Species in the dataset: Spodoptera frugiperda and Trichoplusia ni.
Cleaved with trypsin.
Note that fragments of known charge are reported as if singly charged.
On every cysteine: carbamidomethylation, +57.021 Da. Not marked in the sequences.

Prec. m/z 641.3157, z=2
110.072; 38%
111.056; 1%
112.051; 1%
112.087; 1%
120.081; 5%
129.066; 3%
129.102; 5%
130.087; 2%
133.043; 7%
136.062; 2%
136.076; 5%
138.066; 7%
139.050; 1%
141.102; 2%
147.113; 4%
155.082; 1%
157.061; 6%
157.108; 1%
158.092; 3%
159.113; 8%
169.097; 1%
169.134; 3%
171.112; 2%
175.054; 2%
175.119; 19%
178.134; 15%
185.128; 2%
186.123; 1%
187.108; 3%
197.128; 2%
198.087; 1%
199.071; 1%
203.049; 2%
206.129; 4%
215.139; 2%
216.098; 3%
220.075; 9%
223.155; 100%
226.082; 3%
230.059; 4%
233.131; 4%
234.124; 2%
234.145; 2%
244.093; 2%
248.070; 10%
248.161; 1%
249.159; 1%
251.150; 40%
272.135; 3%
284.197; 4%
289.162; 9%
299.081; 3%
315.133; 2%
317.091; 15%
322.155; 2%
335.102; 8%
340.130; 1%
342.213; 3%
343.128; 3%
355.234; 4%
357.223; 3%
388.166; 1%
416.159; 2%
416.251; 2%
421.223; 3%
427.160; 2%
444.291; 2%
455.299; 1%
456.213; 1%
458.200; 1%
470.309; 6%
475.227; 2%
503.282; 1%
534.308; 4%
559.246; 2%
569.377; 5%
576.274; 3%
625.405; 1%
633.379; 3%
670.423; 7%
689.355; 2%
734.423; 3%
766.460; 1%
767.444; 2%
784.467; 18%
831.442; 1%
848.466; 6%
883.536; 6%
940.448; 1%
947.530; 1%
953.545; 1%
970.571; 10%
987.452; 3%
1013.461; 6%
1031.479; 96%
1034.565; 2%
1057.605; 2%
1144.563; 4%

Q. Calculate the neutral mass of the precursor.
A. In daltons, 1280.617, from (m/z − 1.00728) × 2.

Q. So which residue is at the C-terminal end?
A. Arginine [R].

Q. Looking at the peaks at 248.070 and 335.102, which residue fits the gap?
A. The peaks are 87.032 apart, matching serine (S) with residue mass 87.032.

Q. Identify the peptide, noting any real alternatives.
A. CSSVNTVIVM(ox)R
Certainty: 99%
Other contenders: none

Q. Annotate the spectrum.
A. y1 +R 175.119; y2 +M(ox) 322.155; y3 +V 421.223; y4 +I 534.308; y5 +V 633.379; y6 +T 734.423; y7 +N 848.466; y8 +V 947.530; y9 +S 1034.565; b2 +CS 248.070; b3 +S 335.102; y1-H2O 157.108; y1-NH3 158.092; y3-CH4SO 357.223; y4-CH4SO 470.309; y5-CH4SO 569.377; y6-CH4SO 670.423; y7-CH4SO 784.467; y7-NH3 831.442; y8-CH4SO 883.536; y9-CH4SO 970.571; y10-CH4SO 1057.605; b2-H2O 230.059; b3-H2O 317.091; b4-H2O 416.159; a1 133.043; a2 220.075; imm(R-NH3) 112.087

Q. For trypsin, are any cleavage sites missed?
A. Zero missed sites.

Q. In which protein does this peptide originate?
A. Protein nessun dorma (LOC118281720, A0A9R0EXH0, Spodoptera frugiperda), residues 359 to 369 (not unique: other genes encoding it, 1).